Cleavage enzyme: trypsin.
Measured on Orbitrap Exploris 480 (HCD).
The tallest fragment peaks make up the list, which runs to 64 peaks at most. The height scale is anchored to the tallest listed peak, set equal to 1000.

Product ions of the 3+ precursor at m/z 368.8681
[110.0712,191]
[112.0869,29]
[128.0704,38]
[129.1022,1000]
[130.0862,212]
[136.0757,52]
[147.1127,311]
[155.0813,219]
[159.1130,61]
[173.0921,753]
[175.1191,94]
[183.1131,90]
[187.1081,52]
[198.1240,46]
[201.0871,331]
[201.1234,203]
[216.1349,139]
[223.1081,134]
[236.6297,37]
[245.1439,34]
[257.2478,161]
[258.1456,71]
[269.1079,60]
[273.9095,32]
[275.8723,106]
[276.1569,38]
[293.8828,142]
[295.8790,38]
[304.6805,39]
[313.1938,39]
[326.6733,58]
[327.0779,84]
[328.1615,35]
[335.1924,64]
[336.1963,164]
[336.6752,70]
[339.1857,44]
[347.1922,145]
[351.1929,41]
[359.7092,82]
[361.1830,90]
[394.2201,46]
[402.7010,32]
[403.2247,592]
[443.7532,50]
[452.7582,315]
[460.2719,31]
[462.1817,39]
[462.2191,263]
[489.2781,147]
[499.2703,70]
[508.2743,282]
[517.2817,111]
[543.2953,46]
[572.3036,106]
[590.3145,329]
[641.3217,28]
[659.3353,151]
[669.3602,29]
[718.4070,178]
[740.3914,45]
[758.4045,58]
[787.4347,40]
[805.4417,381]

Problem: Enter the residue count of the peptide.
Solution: Number of residues: 10.

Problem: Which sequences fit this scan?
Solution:
1. AEVSKKDAEK | 0.99

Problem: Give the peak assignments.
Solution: 147.1127 y(1), 276.1569 y(2), 347.1922 y(3), 462.2191 y(4), 590.3145 y(5), 718.4070 y(6), 359.7092 y(6)²⁺, 805.4417 y(7), 403.2247 y(7)²⁺, 452.7582 y(8)²⁺, 517.2817 y(9)²⁺, 201.0871 b(2), 258.1456 b(5)²⁺, 758.4045 b(7), 129.1022 y(1)-H2O, 130.0862 y(1)-NH3, 572.3036 y(5)-H2O, 351.1929 y(6)-NH3²⁺, 787.4347 y(7)-H2O, 394.2201 y(7)-H2O²⁺, 443.7532 y(8)-H2O²⁺, 508.2743 y(9)-H2O²⁺, 740.3914 b(7)-H2O, 173.0921 a(2), 159.1130 VS-CO internal, 187.1081 VS internal, 198.1240 SK-H2O internal, 216.1349 SK internal

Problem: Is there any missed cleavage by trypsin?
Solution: 2, on the C-terminal side of K5 and K6.

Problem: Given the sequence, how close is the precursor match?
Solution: Calculation gives m/z 368.8680, hence an error of +0.2 ppm.

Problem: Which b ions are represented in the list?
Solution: b2, b5 and b7.

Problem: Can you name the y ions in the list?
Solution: y1, y2, y3, y4, y5, y6, y7, y8 and y9.